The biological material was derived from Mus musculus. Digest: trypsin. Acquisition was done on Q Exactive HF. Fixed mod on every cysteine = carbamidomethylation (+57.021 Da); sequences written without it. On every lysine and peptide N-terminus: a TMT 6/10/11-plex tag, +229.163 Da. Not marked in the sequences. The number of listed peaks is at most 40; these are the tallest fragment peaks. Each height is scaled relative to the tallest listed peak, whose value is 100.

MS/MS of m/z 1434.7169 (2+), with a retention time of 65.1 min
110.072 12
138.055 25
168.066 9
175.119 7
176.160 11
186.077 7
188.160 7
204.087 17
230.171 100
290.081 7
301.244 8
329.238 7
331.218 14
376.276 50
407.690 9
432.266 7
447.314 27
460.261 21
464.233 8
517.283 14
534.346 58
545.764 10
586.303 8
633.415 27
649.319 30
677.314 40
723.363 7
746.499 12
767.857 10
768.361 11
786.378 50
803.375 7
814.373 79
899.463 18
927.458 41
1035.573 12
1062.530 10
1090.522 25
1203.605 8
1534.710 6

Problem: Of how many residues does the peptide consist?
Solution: The peptide is 21 residues long.

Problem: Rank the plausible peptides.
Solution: TEGCHLYLSEDALDCEIVSAK
How sure: 99%

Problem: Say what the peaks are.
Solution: imm(H) (110.072), cleaved tag (230.171), int CE (290.081), b1 (331.218), y1 (376.276), a2 (432.266), y2 (447.314), b2 (460.261), b3 (517.283), y3 (534.346), y4 (633.415), a4 (649.319), b4 (677.314), y5 (746.499), b11^2 (767.857), b11^2 13C (768.361), a5 (786.378), b12^2 (803.375), b5 (814.373), a6 (899.463), b6 (927.458), y7 (1035.573), a7 (1062.530), b7 (1090.522), b8 (1203.605), b11 (1534.710)

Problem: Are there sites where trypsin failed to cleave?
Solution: No.

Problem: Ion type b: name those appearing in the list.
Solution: b1, b2, b3, b4, b5, b6, b7, b8, b11 and b12.

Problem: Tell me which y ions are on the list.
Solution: y1, y2, y3, y4, y5 and y7.